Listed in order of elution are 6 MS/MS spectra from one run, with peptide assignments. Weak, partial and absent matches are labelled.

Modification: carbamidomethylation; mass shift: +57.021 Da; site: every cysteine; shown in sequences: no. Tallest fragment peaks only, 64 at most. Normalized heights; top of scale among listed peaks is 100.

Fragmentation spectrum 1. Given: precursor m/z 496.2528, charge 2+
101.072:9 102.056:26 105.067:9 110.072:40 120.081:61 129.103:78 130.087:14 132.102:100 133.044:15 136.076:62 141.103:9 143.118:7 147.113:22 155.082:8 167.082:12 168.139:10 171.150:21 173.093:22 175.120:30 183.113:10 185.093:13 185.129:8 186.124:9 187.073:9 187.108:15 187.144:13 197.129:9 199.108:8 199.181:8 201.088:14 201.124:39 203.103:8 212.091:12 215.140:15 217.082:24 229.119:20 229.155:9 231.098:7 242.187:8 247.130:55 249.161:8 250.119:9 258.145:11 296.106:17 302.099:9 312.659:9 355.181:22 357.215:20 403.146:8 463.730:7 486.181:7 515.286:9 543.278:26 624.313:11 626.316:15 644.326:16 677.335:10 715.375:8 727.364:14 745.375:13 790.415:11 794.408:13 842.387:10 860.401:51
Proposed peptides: {"KLDGETTDL": "confident"}
Fragment matches: 132.102 is y1, 247.130 is y2, 242.187 is b2, 357.215 is b3, 543.278 is b5, 644.326 is b6, 745.375 is b7, 860.401 is b8, 229.119 is y2-H2O, 199.108 is b4-NH3++, 626.316 is b6-H2O, 727.364 is b7-H2O, 842.387 is b8-H2O, 515.286 is a5, 302.099 is int(DGE), 403.146 is int(DGET), 102.056 is immonium E

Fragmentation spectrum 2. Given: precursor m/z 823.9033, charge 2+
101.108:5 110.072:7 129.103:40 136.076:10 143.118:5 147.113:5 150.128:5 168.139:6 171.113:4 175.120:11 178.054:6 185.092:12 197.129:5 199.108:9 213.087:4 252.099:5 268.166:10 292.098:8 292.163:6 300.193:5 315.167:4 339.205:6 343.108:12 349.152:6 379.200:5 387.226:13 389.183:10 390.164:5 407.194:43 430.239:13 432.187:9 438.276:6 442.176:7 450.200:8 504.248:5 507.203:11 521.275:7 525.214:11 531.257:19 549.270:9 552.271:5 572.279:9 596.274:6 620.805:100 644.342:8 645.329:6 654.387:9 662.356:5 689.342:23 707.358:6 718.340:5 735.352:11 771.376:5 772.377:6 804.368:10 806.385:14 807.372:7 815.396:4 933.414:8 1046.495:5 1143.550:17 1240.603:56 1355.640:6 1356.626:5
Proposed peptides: {"KYDPPLEDGAMPSAR": "confident"}
Fragment matches: 175.120 is y1, 430.239 is y4, 689.342 is y7, 804.368 is y8, 933.414 is y9, 1046.495 is y10, 1143.550 is y11, 572.279 is y11++, 1240.603 is y12, 620.805 is y12++, 1355.640 is y13, 292.163 is b2, 407.194 is b3, 504.248 is b4, 389.183 is b3-H2O, 390.164 is b3-NH3, 101.108 is a1, 379.200 is a3, 185.092 is int(PS), 213.087 is int(DP), 552.271 is int(PPLED), 136.076 is immonium Y

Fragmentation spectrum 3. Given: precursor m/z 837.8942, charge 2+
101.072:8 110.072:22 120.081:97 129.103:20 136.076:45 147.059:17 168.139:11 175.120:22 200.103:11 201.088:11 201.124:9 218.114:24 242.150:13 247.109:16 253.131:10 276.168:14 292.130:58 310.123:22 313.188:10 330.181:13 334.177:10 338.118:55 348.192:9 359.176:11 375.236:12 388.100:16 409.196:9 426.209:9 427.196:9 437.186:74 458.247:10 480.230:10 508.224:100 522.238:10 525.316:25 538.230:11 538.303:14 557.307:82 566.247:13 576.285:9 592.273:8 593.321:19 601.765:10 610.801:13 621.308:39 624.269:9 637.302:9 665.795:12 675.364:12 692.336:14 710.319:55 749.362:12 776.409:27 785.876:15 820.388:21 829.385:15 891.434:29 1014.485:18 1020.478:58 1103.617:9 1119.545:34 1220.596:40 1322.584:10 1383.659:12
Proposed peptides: {"SGFYTVEDTHYVTR": "confident"}
Fragment matches: 175.120 is y1, 276.168 is y2, 375.236 is y3, 538.303 is y4, 675.364 is y5, 776.409 is y6, 891.434 is y7, 1020.478 is y8, 1119.545 is y9, 1220.596 is y10, 610.801 is y10++, 1383.659 is y11, 692.336 is y11++, 292.130 is b3, 437.186 is b4-H2O, 538.230 is b5-H2O, 637.302 is b6-H2O, 829.385 is precursor-NH3++, 201.124 is int(TV), 110.072 is immonium H, 120.081 is immonium F, 136.076 is immonium Y

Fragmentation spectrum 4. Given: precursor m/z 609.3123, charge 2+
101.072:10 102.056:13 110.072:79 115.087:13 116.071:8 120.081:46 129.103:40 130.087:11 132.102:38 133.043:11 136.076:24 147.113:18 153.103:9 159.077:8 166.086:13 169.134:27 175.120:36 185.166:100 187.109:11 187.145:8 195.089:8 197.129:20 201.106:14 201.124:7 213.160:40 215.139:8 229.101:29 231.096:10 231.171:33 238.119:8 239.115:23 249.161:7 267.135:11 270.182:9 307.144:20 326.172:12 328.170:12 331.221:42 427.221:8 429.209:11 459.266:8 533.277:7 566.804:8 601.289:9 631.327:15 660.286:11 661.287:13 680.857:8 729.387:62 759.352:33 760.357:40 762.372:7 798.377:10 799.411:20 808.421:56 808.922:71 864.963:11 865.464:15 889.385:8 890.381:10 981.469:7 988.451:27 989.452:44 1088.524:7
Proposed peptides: {"VKDSDDVPMVL": "leaning"}
Fragment matches: 132.102 is y1, 231.171 is y2, 459.266 is y4, 660.286 is b6, 759.352 is b7, 213.160 is y2-H2O, 326.172 is b3-NH3

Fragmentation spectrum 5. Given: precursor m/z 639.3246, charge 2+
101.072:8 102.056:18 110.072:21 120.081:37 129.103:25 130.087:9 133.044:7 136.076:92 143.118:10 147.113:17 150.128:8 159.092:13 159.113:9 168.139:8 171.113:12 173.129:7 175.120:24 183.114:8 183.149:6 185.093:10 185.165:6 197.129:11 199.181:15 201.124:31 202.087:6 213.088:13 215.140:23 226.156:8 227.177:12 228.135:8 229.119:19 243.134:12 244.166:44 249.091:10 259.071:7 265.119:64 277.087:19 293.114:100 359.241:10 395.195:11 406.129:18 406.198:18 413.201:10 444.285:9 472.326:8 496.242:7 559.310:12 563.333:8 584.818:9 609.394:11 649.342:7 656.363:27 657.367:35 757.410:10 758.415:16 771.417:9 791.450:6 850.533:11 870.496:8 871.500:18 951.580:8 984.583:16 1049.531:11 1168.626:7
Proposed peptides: {"VEEEDLFLQR": "tentative", "VEEEGEIVM(ox)VK": "doubtful"}
More than one peptide fits the precursor and some of the fragments.
Fragment matches, assuming the first: 175.120 is y1, 563.333 is y4, 791.450 is y6, 1049.531 is y8, 229.119 is b2, 201.124 is a2, 101.072 is immonium Q, 102.056 is immonium E, 120.081 is immonium F

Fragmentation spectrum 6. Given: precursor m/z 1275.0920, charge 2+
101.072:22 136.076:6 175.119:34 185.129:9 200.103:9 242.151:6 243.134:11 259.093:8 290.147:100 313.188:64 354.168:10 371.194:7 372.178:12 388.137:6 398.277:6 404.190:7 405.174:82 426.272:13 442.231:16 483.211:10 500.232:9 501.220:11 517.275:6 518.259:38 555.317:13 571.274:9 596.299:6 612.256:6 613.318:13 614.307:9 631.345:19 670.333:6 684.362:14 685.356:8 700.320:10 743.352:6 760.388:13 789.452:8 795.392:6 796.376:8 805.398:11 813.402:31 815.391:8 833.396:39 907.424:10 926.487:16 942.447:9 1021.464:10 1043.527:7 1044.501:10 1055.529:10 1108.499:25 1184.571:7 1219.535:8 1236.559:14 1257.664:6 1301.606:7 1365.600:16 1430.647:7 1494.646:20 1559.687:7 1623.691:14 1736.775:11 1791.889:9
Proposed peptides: {"IAQLEEELEEEQSNM(ox)ELLN(deam)DR": "confident"}
Fragment matches: 175.119 is y1, 290.147 is y2, 405.174 is y3, 518.259 is y4, 631.345 is y5, 760.388 is y6, 907.424 is y7, 1021.464 is y8, 1108.499 is y9, 1236.559 is y10, 1365.600 is y11, 1494.646 is y12, 1623.691 is y13, 1736.775 is y14, 185.129 is b2, 313.188 is b3, 426.272 is b4, 555.317 is b5, 684.362 is b6, 813.402 is b7, 926.487 is b8, 1055.529 is b9, 1184.571 is b10, 743.352 is y6-NH3, 1044.501 is y9-CH4SO, 1219.535 is y10-NH3, 1301.606 is y11-CH4SO, 1430.647 is y12-CH4SO, 1559.687 is y13-CH4SO, 795.392 is b7-H2O, 796.376 is b7-NH3, 398.277 is a4, 200.103 is int(AQ), 242.151 is int(QL), 243.134 is int(LE), 259.093 is int(EE), 354.168 is int(LEE-H2O), 371.194 is int(QLE), 372.178 is int(LEE), 388.137 is int(EEE), 442.231 is int(AQLE), 501.220 is int(LEEE), 101.072 is immonium Q

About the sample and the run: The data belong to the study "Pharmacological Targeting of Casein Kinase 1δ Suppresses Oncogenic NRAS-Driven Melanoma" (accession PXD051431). This one is from Homo sapiens. The study asks how oncogenic NRAS Q61 mutants are stabilised in melanoma and identifies CK1δ and the deubiquitinase USP46 as regulators. Tandem affinity purification coupled to mass spectrometry was used to find interactors of FLAG-S-tagged NRAS Q61R and USP46, compared with an empty vector control, in melanoma cells. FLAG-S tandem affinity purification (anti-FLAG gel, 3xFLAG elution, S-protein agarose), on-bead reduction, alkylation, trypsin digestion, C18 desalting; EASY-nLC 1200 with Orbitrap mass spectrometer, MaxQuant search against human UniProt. Sample details: strain: SK-MEL-103; material: cells; treatment: bait: FLAG-S-NRAS Q61R; extract: tandem affinity purification (anti-FLAG then S-protein). Cleaved with trypsin. Spectra were recorded on Q Exactive using HCD fragmentation.